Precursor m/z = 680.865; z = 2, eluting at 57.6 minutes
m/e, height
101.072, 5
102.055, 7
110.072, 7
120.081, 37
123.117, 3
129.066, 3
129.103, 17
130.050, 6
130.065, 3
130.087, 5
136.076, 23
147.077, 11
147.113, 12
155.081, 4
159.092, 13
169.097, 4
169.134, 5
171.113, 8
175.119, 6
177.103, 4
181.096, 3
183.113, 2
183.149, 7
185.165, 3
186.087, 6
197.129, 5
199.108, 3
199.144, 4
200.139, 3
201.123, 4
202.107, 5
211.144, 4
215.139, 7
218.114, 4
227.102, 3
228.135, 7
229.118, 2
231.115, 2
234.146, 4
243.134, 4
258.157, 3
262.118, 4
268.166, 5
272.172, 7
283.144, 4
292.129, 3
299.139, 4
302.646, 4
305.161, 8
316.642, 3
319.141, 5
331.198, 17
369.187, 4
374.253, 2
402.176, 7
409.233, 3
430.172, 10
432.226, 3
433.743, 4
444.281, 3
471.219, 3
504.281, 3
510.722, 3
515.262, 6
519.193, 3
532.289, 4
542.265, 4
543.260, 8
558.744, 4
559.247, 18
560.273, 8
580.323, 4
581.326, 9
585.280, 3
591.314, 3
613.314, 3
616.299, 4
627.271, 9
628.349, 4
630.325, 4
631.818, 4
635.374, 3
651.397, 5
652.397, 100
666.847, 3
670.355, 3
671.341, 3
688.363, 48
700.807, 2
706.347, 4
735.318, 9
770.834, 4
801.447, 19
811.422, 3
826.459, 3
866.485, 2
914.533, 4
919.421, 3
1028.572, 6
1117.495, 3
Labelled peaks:
y1	147.113
y6	504.281
y7	591.314
y8	688.363
y9	801.447
y10	914.533
y11	1028.572
b2	129.066
b3	186.087
y1-H2O	129.103
y1-NH3	130.087
y2-H2O	200.139
y2-NH3	201.123
y8-H2O	670.355
y8-NH3	671.341
b5-NH3	430.172
b6-NH3	543.260
a2	101.072
internal GFN	319.141
internal GFNI	432.226
internal PSGTGA	471.219
immonium F	120.081
Best match: GAGFNIIPSGTGAAK (prob. 99%)
Explained intensity: 30% | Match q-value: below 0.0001 | Organism: Ectocarpus siliculosus | Observed mass: 1359.715 Da

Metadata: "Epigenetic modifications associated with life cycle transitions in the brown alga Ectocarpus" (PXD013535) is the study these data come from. The sample under study is from Ectocarpus siliculosus. Conditions of this sample: strain: Ec32; material: histones from isolated nuclei; extract: acid-extracted histones, SDS-PAGE gel band, protease digest. Enzyme: trypsin. Spectra from Q Exactive HF-X, fragmentation method HCD.